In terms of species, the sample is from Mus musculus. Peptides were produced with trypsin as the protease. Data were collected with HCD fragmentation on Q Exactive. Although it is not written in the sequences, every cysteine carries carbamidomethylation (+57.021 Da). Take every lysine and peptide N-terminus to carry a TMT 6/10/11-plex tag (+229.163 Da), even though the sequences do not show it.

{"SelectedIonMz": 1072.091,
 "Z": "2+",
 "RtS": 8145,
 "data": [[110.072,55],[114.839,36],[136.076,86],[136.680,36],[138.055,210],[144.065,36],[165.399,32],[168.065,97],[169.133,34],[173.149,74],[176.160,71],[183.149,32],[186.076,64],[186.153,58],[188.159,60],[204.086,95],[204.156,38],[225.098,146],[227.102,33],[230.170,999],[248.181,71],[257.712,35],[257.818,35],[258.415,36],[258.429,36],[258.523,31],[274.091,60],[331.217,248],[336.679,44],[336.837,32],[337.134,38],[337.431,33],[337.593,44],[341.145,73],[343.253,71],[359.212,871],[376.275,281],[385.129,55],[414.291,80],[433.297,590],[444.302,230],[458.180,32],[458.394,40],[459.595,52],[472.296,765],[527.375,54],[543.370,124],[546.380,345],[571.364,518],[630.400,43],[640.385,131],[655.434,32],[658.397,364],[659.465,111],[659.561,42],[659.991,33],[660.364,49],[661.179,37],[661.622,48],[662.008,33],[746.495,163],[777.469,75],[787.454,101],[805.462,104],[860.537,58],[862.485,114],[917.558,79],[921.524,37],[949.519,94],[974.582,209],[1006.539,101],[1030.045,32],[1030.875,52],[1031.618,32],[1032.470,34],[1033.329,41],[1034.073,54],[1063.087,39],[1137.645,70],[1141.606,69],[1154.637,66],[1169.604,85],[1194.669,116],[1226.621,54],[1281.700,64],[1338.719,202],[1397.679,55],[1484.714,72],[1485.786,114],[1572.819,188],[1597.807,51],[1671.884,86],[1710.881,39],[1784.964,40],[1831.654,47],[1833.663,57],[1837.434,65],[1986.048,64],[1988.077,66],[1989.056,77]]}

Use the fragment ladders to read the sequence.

The neutral mass is 2142.167 Da for the 2+ precursor at m/z 1072.091.

Series: y; read from: C-terminus; start: water plus a proton (19.018):
y1 376.275: +357.257 = K(+229.16)
y2 433.297: +57.022 = G
y3 546.380: +113.083 = L/I
y4 659.465: +113.085 = L/I
y5 746.495: +87.030 = S
y6 860.537: +114.042 = N
y7 917.558: +57.021 = G
y8 974.582: +57.024 = G
y9 1137.645: +163.063 = Y
y10 1194.669: +57.024 = G
y11 1281.700: +87.031 = S
y12 1338.719: +57.019 = G
y13 1485.786: +147.067 = F
y14 1572.819: +87.033 = S
y15 1671.884: +99.065 = V
y16 1784.964: +113.080 = L/I
From the end of the y ladder to the whole peptide (MH+): 358.21 = E with the terminal +229.16

Here is the b series, read from the N-terminus and starting from a proton (1.007):
b1 359.212: +358.205 = E with the terminal +229.16
b2 472.296: +113.084 = L/I
b3 571.364: +99.068 = V
b4 658.397: +87.033 = S
b5 805.462: +147.065 = F
b6 862.485: +57.023 = G
b7 949.519: +87.034 = S
b8 1006.539: +57.020 = G
b9 1169.604: +163.065 = Y
b10 1226.621: +57.017 = G
b12 1397.679: +171.058 = perhaps G + N (order unknown)
b13 1484.714: +87.035 = S
b14 1597.807: +113.093 = L/I
b15 1710.881: +113.074 = L/I
From the last b ion to the whole peptide (MH+, less water): 414.28 = perhaps G + K(+229.16) (order unknown)

Spectrum assigned to EIVSFGSGYGGNSLLGK (calc. 2142.173 Da). Telling L from I takes more than these masses.

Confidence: 99%
Peaks accounted for:
immonium Y	136.076
tag ion	230.170
a1	331.217
b1	359.212
y1	376.275
y2	433.297
a2	444.302
b2	472.296
a3	543.370
y3	546.380
b3	571.364
a4	630.400
b4-H2O	640.385
b4	658.397
y4	659.465
y5	746.495
a5	777.469
b5-H2O	787.454
b5	805.462
y6	860.537
b6	862.485
y7	917.558
a7	921.524
b7	949.519
y8	974.582
b8	1006.539
precursor-H2O^2	1063.087
y9	1137.645
a9	1141.606
b9	1169.604
y10	1194.669
b10	1226.621
y11	1281.700
y12	1338.719
b12	1397.679
b13	1484.714
y13	1485.786
y14	1572.819
b14	1597.807
y15	1671.884
b15	1710.881
y16	1784.964